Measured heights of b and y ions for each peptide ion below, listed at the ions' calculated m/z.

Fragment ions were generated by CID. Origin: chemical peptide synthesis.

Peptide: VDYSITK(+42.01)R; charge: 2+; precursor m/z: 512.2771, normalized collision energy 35
175.119,"300" y1
215.103,"1200" b2
345.224,"1899" y2
378.166,"1400" b3
405.229,"6000" y6++
446.272,"9999" y3
462.743,"300" y7++
465.198,"1400" b4
559.356,"3601" y4
578.282,"2700" b5
646.388,"4199" y5
679.330,"500" b6
809.452,"3798" y6
849.435,"200" b7
924.479,"500" y7

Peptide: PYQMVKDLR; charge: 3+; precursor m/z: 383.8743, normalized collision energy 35
175.119,"300" y1
202.119,"200" y3++
261.123,"800" b2
266.166,"600" y4++
288.203,"9999" y2
315.700,"500" y5++
374.197,"500" b6++
389.182,"800" b3
403.230,"1600" y3
431.710,"6899" b7++
445.250,"1999" y7++
488.252,"300" b8++
520.222,"1500" b4
526.781,"6601" y8++
531.325,"1600" y4
619.291,"800" b5
630.393,"400" y5
747.386,"200" b6
761.434,"400" y6

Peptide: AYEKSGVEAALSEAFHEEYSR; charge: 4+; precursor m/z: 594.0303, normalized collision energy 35
235.108,"800" b2
364.150,"300" b3
410.683,"600" y6++
418.851,"200" y10+++
425.214,"100" y3
432.709,"700" b8++
456.546,"1500" y11+++
468.227,"1999" b9++
480.225,"400" y12+++
484.217,"1899" y7++
492.245,"200" b4
503.746,"3899" b10++
519.736,"1400" y8++
546.918,"600" y14+++
560.288,"2199" b11++
579.277,"100" b5
579.941,"300" y15+++
584.257,"3601" y9++
603.804,"500" b12++
627.773,"8197" y10++
636.299,"100" b6
668.325,"300" b13++
670.657,"800" y18+++
683.299,"300" y5
684.315,"9999" y11++
703.844,"900" b14++
704.657,"300" b19+++
713.671,"6801" y19+++
719.833,"3300" y12++
735.367,"600" b7
755.352,"2099" y13++
768.026,"400" y20+++
777.378,"400" b15++
820.358,"600" y6
864.410,"700" b8
935.447,"700" b9
941.434,"200" y17++
1006.484,"1800" b10

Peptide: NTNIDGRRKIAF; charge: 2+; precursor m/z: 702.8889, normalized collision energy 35
216.098,"500" b2
330.141,"400" b3
424.267,"9999" y7++
443.225,"700" b4
464.241,"400" b8++
478.302,"400" y4
481.780,"300" y8++
528.289,"900" b9++
538.322,"600" y9++
558.252,"700" b5
584.831,"600" b10++
595.344,"400" y10++
615.273,"300" b6
620.349,"2300" b11++
634.404,"600" y5
645.867,"1200" y11++
771.374,"400" b7
790.505,"100" y6
847.526,"3701" y7
927.476,"600" b8
962.553,"200" y8

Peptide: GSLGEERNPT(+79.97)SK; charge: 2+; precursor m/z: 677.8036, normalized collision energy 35
234.145,"3601" y2
258.145,"400" b3
315.166,"300" b4
391.681,"300" y6++
415.159,"1300" y3
444.209,"1899" b5
456.203,"400" y7++
512.212,"4499" y4
520.724,"400" y8++
549.235,"2300" y9++
561.235,"300" b10++
573.251,"1200" b6
604.751,"1700" b11++
605.777,"2099" y10++
626.255,"1600" y5
649.293,"1300" y11++
729.353,"2600" b7
782.356,"1200" y6
843.396,"9999" b8
911.398,"1899" y7
940.448,"900" b9
1040.441,"500" y8
1097.462,"400" y9
1121.462,"2700" b10
1208.494,"1500" b11
1210.546,"200" y10

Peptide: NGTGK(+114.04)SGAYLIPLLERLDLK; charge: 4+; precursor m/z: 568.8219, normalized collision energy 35
172.072,"100" b2
260.197,"1100" y2
273.119,"200" b3
330.141,"100" b4
358.670,"100" b7++
366.229,"500" y9+++
394.188,"300" b8++
403.924,"200" y10+++
441.618,"300" y11+++
443.771,"200" y7++
475.720,"600" b9++
488.308,"200" y4
495.973,"1600" y12+++
500.314,"200" y8++
519.652,"400" y13+++
532.262,"700" b10++
538.659,"300" y14+++
548.840,"9999" y9++
572.279,"100" b5
588.804,"400" b11++
605.382,"4399" y10++
637.330,"100" b12++
644.409,"200" y5
648.382,"200" y16+++
659.311,"300" b6
661.924,"5297" y11++
667.389,"4699" y17+++
671.697,"100" b18+++
693.872,"200" b13++
701.072,"2199" y18+++
709.392,"200" b19+++
716.332,"300" b7
720.079,"1200" y19+++
743.456,"2700" y12++
778.974,"600" y13++
787.369,"400" b8
807.485,"400" y14++
851.001,"200" y15++
892.986,"100" b16++
950.433,"300" b9
1063.517,"200" b10

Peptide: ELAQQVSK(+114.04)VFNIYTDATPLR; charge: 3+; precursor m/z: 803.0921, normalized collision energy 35
243.134,"200" b2
314.171,"200" b3
385.256,"3899" y3
387.211,"200" y7++
442.230,"700" b4
468.743,"400" y8++
486.303,"3300" y4
499.767,"200" b8++
525.285,"200" y9++
549.301,"200" b9++
557.341,"1999" y5
570.288,"600" b5
582.306,"300" y10++
622.835,"500" b10++
655.841,"900" y11++
669.357,"2600" b6
672.367,"3798" y6
679.857,"500" b11++
705.375,"600" y12++
736.399,"2400" b12++
756.389,"900" b7
773.415,"6000" y7
817.930,"900" b13++
826.444,"800" y13++
868.454,"500" b14++
869.960,"3899" y14++
919.494,"2199" y15++
925.968,"900" b15++
936.479,"9999" y8
961.486,"1700" b16++
983.523,"1400" y16++
998.527,"700" b8
1012.010,"1100" b17++
1047.553,"800" y17++
1049.563,"1600" y9
1060.537,"100" b18++
1083.071,"1800" y18++
1097.595,"700" b9
1117.079,"200" b19++
1163.605,"1200" y10
1244.663,"400" b10
1310.674,"600" y11
1358.706,"100" b11
1471.790,"200" b12

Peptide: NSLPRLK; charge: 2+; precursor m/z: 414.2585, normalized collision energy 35
147.113,"100" y1
202.082,"1300" b2
257.179,"200" y4++
313.721,"800" y5++
315.166,"2600" b3
357.237,"1300" y6++
513.351,"9999" y4
626.435,"2300" y5
681.404,"400" b6
713.467,"300" y6

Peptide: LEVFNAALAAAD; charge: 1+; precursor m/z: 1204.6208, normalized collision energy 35
531.277,"300" y6
602.314,"200" y7
674.351,"400" b6
716.357,"300" y8
745.388,"700" b7
858.472,"1400" b8
929.509,"5000" b9
962.494,"200" y10
1000.546,"8197" b10
1071.583,"9999" b11
1091.537,"200" y11